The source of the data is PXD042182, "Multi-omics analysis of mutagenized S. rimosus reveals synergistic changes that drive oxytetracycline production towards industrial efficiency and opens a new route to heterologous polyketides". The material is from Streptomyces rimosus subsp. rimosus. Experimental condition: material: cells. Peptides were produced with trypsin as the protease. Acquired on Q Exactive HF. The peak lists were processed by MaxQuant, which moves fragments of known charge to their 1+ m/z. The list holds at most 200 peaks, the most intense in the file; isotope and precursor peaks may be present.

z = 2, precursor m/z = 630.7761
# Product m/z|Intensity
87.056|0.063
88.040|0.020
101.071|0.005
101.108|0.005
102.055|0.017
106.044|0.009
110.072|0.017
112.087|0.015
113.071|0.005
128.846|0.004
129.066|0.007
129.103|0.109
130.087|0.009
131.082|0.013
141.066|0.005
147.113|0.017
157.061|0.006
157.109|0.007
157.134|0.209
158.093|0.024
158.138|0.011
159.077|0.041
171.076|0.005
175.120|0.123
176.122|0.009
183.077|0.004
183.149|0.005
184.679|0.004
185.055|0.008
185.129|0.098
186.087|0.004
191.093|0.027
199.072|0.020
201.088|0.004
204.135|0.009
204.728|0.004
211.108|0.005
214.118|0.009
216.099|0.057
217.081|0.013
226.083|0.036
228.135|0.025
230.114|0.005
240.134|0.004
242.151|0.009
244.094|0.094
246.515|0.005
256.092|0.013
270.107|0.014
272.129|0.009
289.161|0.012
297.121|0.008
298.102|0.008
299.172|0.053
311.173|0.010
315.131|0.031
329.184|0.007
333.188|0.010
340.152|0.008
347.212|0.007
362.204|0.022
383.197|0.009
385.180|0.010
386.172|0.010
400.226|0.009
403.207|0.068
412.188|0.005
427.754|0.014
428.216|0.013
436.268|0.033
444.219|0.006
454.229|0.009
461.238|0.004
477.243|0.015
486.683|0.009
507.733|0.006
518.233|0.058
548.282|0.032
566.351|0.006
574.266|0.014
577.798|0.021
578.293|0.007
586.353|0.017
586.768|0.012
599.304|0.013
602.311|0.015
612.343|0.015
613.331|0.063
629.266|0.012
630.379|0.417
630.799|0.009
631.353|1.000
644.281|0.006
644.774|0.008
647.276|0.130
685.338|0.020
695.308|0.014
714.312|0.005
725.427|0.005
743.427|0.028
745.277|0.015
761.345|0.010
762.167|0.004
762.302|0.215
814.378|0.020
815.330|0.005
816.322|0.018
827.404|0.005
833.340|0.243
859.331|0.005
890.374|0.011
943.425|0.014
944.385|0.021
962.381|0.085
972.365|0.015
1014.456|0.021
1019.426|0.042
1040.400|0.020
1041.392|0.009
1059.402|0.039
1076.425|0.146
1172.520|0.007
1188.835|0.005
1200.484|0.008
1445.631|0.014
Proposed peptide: ALNEADEDNNR - 0.99
Mods: none
Molecular formula: C48H77N17O23
Calculated mass: 1259.5378 Da
Explained intensity: 43%
Bond coverage: 9 of 10
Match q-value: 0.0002
Precursor neutral mass: 1259.538 Da
Residues whose order the peaks leave open: A1-L2
Peak annotations:
175.12 → y1
289.16 → y2
403.21 → y3
518.23 → y4
647.28 → y5
762.30 → y6
833.34 → y7
962.38 → y8
1076.43 → y9
185.13 → b2
299.17 → b3
428.22 → b4
157.11 → y1-H2O
158.09 → y1-NH3
745.28 → y6-NH3
815.33 → y7-H2O
816.32 → y7-NH3
1059.40 → y9-NH3
157.13 → a2
183.08 → internal EA-H2O
201.09 → internal EA
216.10 → internal NE-CO
226.08 → internal NE-H2O
228.14 → internal LN
244.09 → internal NE
297.12 → internal NEA-H2O
315.13 → internal NEA
87.06 → imm(N)
88.04 → imm(D)
102.06 → imm(E)
112.09 → imm(R-NH3)
158.14 → a2 isotope
176.12 → y1 isotope